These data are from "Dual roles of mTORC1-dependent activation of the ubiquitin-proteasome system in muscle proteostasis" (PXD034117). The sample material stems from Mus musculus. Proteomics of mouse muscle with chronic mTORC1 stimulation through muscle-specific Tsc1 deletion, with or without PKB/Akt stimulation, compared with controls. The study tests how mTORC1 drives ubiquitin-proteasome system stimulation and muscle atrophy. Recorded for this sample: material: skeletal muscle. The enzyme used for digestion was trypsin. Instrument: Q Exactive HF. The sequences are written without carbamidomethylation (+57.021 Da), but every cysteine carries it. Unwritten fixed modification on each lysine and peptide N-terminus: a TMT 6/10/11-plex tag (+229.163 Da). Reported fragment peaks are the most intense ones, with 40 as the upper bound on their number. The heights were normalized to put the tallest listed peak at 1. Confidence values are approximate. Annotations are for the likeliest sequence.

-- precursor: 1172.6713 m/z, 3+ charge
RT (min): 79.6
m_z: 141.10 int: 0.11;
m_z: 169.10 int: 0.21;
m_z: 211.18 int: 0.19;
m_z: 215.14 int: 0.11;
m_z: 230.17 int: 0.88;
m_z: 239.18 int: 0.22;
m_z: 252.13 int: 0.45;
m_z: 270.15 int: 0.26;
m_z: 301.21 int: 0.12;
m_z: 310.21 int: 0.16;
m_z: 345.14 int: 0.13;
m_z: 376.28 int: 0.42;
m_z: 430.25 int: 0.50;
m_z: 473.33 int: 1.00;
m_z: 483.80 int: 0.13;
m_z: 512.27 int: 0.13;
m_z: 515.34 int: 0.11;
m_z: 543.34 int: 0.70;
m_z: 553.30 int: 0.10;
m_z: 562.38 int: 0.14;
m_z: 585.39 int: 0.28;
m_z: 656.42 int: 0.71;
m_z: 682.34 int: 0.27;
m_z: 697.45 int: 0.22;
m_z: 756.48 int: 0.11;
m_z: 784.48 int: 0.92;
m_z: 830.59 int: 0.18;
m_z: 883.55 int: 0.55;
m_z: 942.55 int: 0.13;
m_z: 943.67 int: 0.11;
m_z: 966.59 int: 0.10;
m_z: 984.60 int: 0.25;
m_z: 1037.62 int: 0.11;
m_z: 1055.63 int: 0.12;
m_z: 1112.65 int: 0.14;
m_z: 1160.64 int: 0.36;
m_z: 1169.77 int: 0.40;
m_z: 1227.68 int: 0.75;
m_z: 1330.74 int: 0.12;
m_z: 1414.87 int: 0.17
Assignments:
y1 +K 376.28
y2 +P 473.33
y3 +K 830.59
y4 +L 943.67
y6 +PE 1169.77
y6++ 585.39
y9 +SGT 1414.87
b1 +A 301.21
b2 +E 430.25
b3 +L 543.34
b4 +I 656.42
b5 +Q 784.48
b6 +V 883.55
b7 +T 984.60
b8 +A 1055.63
b9 +G 1112.65
b10 +D 1227.68
b7-H2O 966.59
b8-H2O 1037.62
a3 515.34
a5 756.48
internal PA-CO 141.10
internal PA 169.10
internal TL 215.14
internal PAT-H2O 252.13
internal PAT 270.15
internal TAGD 345.14
internal PATLE 512.27
internal PELK 697.45
whole tag 230.17
Assignment: AELIQVTAGDPATLEYTVSGTPELKPK
ID confidence: 0.99
Precursor mass error: +5.1 ppm; Matched intensity: 85%; Source protein: Titin (Ttn, A2ASS6); Position in protein: 4911-4937; Taxon: Mus musculus; Measured neutral mass: 3514.992 Da; Order not shown by the fragments: P11-V18, S19-T21, P22-E23